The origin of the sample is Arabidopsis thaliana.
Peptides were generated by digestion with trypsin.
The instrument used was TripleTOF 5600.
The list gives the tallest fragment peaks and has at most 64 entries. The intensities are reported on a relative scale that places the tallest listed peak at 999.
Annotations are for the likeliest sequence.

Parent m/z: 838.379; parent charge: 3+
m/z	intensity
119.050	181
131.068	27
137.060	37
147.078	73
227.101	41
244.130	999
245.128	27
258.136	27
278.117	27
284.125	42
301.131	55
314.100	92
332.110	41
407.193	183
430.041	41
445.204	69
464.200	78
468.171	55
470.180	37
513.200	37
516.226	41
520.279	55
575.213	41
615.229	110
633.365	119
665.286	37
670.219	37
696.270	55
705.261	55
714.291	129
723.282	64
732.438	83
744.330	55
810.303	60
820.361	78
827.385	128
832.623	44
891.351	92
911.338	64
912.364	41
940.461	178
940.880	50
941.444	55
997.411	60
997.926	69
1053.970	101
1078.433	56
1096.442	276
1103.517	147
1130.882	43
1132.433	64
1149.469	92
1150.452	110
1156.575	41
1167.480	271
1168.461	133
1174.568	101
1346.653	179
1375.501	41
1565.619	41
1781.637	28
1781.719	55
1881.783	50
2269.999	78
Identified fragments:
mz,ion
244.130,y2
1096.442,b10
1167.480,b11
407.193,y3
1346.653,y12
633.365,y5
615.229,internal PGEDSE
1150.452,b11-NH3
1174.568,y10-H2O
314.100,internal EDS-H2O
1149.469,b11-H2O
732.438,y6
464.200,b3
2269.999,b21
147.078,y1
723.282,b6
911.338,b8
810.303,b7
1078.433,b10-H2O
301.131,b2
520.279,y4
705.261,b6-H2O
1781.719,b17
284.125,internal PGE
227.101,y2-NH3
332.110,internal EDS
1565.619,b15
278.117,internal NY
Matches:
* WNYDGSSTGQAPGEDSEVILYPQ, 0.90
Formula: C110H157N27O41; Matched intensity: 60%; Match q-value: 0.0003; Observed mass: 2512.115 Da; Specificity: one end was not made by the enzyme